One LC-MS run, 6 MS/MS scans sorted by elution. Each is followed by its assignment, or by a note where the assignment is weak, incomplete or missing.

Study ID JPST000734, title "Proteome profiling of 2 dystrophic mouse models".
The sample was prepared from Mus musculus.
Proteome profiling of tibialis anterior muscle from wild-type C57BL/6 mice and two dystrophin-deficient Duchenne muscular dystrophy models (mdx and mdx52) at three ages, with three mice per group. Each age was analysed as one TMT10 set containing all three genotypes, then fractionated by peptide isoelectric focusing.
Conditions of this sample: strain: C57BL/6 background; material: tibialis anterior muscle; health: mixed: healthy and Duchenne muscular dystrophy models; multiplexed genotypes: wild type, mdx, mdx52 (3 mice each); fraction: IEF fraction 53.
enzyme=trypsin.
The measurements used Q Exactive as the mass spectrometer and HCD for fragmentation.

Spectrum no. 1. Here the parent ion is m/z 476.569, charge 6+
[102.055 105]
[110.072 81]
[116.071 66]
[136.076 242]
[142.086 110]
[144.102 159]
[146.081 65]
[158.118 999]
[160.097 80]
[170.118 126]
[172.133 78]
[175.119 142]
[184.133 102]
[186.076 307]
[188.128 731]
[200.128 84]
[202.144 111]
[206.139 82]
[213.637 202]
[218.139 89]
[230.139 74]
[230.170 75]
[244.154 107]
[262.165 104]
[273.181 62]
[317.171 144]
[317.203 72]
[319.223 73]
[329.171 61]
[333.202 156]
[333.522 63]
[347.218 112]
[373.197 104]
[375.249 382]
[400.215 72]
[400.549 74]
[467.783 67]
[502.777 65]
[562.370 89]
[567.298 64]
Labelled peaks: 175.119: y(1), 333.522: y(8)³⁺, 400.215: y(10)³⁺, 317.203: b(1), 502.777: b(7)²⁺, 567.298: b(8)²⁺, 102.055: imm(E), 110.072: imm(H), 136.076: imm(Y), 230.170: intact tag, 400.549: y(10)³⁺ isotope
Proposed sequence: [TMT6plex]-SHPRPAEEYEDDAERRSPTPER as its M+1 isotope
Probability: 70%
Also possible: other - 30%
Measured neutral mass: 2853.370 Da (M+1 peak)

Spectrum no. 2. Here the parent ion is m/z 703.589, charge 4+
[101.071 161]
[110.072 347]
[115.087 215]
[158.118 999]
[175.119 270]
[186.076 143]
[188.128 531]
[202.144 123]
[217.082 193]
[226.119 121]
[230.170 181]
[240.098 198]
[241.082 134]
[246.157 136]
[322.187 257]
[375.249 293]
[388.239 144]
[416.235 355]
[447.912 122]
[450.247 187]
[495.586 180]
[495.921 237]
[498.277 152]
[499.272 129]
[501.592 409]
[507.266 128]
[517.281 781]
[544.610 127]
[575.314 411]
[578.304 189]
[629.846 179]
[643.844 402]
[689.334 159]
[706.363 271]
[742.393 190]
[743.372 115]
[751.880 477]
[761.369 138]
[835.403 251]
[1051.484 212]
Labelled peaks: 175.119: y(1), 322.187: y(2), 450.247: y(3), 578.304: y(4), 706.363: y(5), 835.403: y(6), 1051.484: y(8), 416.235: b(2), 517.281: b(3), 742.393: b(5), 498.277: b(7)²⁺, 575.314: b(9)²⁺, 643.844: b(10)²⁺, 751.880: b(12)²⁺, 501.592: b(12)³⁺, 689.334: y(5)-NH3, 499.272: b(3)-H2O, 743.372: b(12)-NH3²⁺, 388.239: a(2), 217.082: int TD, 226.119: int PQ, 101.071: imm(Q), 110.072: imm(H), 230.170: intact tag
Proposed sequence: [TMT6plex]-GETPQPRPGHTDQESEEQQQFR as its M+1 isotope
Probability: 99%
Explained intensity: 62% | Measured neutral mass: 2810.327 Da (M+1 peak) | Order not fixed by the main ion series: G1-E2, P4-Q5, P6-R7, P8-G9, T11-D12, Q13-E14, S15-E16

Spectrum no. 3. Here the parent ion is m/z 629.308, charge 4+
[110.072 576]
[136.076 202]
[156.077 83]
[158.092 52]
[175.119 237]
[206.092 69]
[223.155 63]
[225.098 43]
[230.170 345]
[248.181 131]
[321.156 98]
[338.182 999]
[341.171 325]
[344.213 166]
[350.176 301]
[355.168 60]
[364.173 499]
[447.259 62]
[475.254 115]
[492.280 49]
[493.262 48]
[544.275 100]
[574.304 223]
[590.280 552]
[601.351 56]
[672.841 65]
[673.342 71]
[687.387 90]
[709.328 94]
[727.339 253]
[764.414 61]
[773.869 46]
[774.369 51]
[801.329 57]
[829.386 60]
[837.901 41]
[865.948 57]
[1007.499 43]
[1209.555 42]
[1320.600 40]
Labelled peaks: 175.119: y(1), 338.182: y(2), 672.841: y(8)²⁺, 773.869: y(10)²⁺, 837.901: y(11)²⁺, 344.213: b(1), 475.254: b(2), 590.280: b(3), 727.339: b(4), 364.173: b(4)²⁺, 158.092: y(1)-NH3, 321.156: y(2)-NH3, 829.386: y(11)-NH3²⁺, 709.328: b(4)-H2O, 355.168: b(4)-H2O²⁺, 447.259: a(2), 601.351: int K[TMT6plex]QD, 764.414: int NEYK[TMT6plex], 110.072: imm(H), 136.076: imm(Y), 230.170: intact tag, 673.342: y(8)²⁺ isotope, 774.369: y(10)²⁺ isotope
Proposed sequence: [TMT6plex]-NMN[Deamidated]HIQSDNEYK[TMT6plex]QDYR
Probability: 99%
Explained intensity: 73% | Measured neutral mass: 2513.203 Da | Order not fixed by the main ion series: S7-D8, N9-D14

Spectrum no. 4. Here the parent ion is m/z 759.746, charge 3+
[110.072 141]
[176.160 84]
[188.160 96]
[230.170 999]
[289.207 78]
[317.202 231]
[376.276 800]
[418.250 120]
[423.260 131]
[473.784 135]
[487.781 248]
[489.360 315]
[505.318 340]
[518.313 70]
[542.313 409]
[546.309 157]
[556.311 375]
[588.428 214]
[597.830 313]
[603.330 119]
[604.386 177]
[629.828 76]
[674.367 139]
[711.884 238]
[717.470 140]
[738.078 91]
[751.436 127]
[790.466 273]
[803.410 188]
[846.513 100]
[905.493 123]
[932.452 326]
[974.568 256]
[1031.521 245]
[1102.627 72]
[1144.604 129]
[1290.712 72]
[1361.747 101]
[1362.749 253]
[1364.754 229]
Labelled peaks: 376.276: y(1), 505.318: y(2), 604.386: y(3), 790.466: y(4), 905.493: y(5), 423.260: b(3)²⁺, 487.781: b(4)²⁺, 556.311: b(5)²⁺, 629.828: b(6)²⁺, 738.078: p-CH4SO³⁺, 110.072: imm(H), 230.170: intact tag
Proposed sequence: [TMT6plex]-K[TMT6plex]EEEHM[Oxidation]IDWVEK[TMT6plex] as its M+1 isotope
Probability: 99%
Explained intensity: 43% | Measured neutral mass: 2276.216 Da (M+1 peak) | Order not fixed by the main ion series: K1-E3

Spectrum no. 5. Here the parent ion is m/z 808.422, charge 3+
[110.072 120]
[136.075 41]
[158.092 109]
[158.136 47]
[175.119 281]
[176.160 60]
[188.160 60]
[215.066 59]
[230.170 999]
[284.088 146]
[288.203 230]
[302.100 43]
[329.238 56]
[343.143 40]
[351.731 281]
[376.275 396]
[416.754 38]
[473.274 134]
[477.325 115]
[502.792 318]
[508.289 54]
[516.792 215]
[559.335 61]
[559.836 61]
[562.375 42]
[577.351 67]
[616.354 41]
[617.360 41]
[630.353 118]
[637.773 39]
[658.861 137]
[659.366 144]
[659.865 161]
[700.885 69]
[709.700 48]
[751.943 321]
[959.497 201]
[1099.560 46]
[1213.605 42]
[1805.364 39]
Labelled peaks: 175.119: y(1), 288.203: y(2), 617.360: y(5), 959.497: y(8), 351.731: b(2)²⁺, 473.274: b(4)²⁺, 516.792: b(5)²⁺, 630.353: b(7)²⁺, 658.861: b(8)²⁺, 158.092: y(1)-NH3, 1099.560: y(10)-CH4SO, 1213.605: y(11)-CH4SO, 343.143: int PNM, 230.170: intact tag, 659.366: b(8)²⁺ isotope, 659.865: b(8)²⁺ 2nd isotope
Proposed sequence: [TMT6plex]-K[TMT6plex]DENSINGM[Oxidation]PNMTVELR as its M+1 isotope
Probability: 98%
Explained intensity: 58% | Measured neutral mass: 2422.244 Da (M+1 peak) | Order not fixed by the main ion series: K1-D2, E3-N4, I6-N7, P10-M12, T13-E15

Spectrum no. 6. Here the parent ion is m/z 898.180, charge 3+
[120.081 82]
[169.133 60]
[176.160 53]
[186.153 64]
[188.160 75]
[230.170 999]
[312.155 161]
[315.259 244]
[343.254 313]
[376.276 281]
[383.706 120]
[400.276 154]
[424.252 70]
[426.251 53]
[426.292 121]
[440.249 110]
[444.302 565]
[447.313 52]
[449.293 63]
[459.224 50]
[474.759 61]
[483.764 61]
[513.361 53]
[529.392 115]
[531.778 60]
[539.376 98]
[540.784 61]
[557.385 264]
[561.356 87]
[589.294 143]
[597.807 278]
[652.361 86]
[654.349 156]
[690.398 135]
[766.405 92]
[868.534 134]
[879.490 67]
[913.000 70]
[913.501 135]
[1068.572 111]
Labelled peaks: 376.276: y(1), 447.313: y(2), 561.356: y(3), 690.398: y(4), 913.000: y(12)²⁺, 1068.572: y(15)²⁺, 343.254: b(1), 444.302: b(2), 557.385: b(3), 868.534: b(6), 426.292: b(2)-H2O, 539.376: b(3)-H2O, 315.259: a(1), 529.392: a(3), 312.155: int PVD, 459.224: int PVDF, 120.081: imm(F), 230.170: intact tag, 913.501: y(12)²⁺ isotope
Proposed sequence: [TMT6plex]-ITLPVDFVTAD[Dehydrated]K[TMT6plex]FDENAK[TMT6plex]
Probability: 15%
Also possible: [TMT6plex]-ITLPVDFVTADK[TMT6plex]FD[Dehydrated]ENAK[TMT6plex] - 15%; other - 70%
Same sequence; the site is what is uncertain.
Measured neutral mass: 2691.518 Da